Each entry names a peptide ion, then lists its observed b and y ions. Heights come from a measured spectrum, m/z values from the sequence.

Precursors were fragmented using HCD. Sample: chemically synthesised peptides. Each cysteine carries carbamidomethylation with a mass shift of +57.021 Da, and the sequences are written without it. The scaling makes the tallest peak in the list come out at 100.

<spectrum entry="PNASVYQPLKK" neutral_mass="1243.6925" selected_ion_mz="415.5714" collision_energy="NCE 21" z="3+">
<mz>147.113 212.103 243.176 275.208 283.140 307.205 370.172 388.292 388.737 438.271 469.241 481.787 485.345 517.306 574.327 613.403 632.304 760.362 776.466 875.535 962.567 970.499</mz>
<i>4 8 19 5 8 2 9 3 8 2 39 6 100 16 20 6 22 3 5 1 1 1</i>
<ion>"y1" "b2" "y4++" "y2" "b3" "y5++" "b4" "y3" "y6++" "y7++" "b5" "y8++" "y4" "y9++" "y10++" "y5" "b6" "b7" "y6" "y7" "y8" "b9"</ion>
</spectrum>

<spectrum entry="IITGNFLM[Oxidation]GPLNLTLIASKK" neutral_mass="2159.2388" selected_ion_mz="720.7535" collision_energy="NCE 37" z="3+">
<mz>147.113 227.175 275.208 328.223 362.240 433.277 546.361 599.382 627.893 646.356 659.445 757.952 760.493 873.577 987.620 1100.704 1197.757 1254.778</mz>
<i>35 100 34 20 38 81 57 12 9 14 41 8 66 34 39 10 35 73</i>
<ion>"y1" "b2" "y2" "b3" "y3" "y4" "y5" "y11++" "y12++" "b6" "y6" "y14++" "y7" "y8" "y9" "y10" "y11" "y12"</ion>
</spectrum>

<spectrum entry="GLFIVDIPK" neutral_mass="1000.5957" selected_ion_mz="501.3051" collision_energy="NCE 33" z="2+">
<mz>147.113 171.113 244.166 318.181 342.718 357.250 416.252 431.265 472.277 571.345 684.429 831.497</mz>
<i>8 27 100 29 2 16 3 3 19 98 55 47</i>
<ion>"y1" "b2" "y2" "b3" "y6++" "y3" "y7++" "b4" "y4" "y5" "y6" "y7"</ion>
</spectrum>

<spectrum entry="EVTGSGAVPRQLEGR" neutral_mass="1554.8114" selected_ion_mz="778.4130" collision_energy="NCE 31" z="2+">
<mz>175.119 229.118 232.140 428.243 541.807 602.278 613.834 664.357 701.346 713.892 855.480 1324.686 1381.707</mz>
<i>16 8 100 6 8 8 7 21 7 51 9 64 6</i>
<ion>"y1" "b2" "y2" "y7++" "y10++" "b7" "y12++" "y13++" "b8" "y14++" "y7" "b13" "b14"</ion>
</spectrum>

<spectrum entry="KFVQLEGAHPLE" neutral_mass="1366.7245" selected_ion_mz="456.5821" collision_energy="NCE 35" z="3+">
<mz>148.060 252.152 261.145 276.171 358.197 375.239 495.256 503.298 505.775 566.293 616.382 623.315 752.357 865.441</mz>
<i>100 8 20 12 69 36 17 55 6 6 34 82 30 6</i>
<ion>"y1" "b4++" "y2" "b2" "y3" "b3" "y4" "b4" "b9++" "y5" "b5" "y6" "y7" "y8"</ion>
</spectrum>

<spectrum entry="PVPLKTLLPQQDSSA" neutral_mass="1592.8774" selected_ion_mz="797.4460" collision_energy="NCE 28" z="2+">
<mz>177.087 197.128 264.119 294.181 379.146 407.265 507.205 535.360 544.347 608.377 635.263 636.408 665.890 699.385 709.406 732.316 748.920 749.492 752.922 845.400 862.576 958.484 1059.532 1087.687 1187.627 1215.746 1300.711 1330.773 1397.763 1417.805 1496.832</mz>
<i>7 44 3 3 2 4 11 7 1 2 2 3 2 60 2 100 1 10 1 13 37 1 1 3 4 1 1 1 28 1 1</i>
<ion>"y2" "b2" "y3" "b3" "y4" "b4" "y5" "b5" "b10++" "b11++" "y6" "b6" "b12++" "y13++" "b13++" "y7" "y14++" "b7" "b14++" "y8" "b8" "y9" "y10" "b10" "y11" "b11" "y12" "b12" "y13" "b13" "y14"</ion>
</spectrum>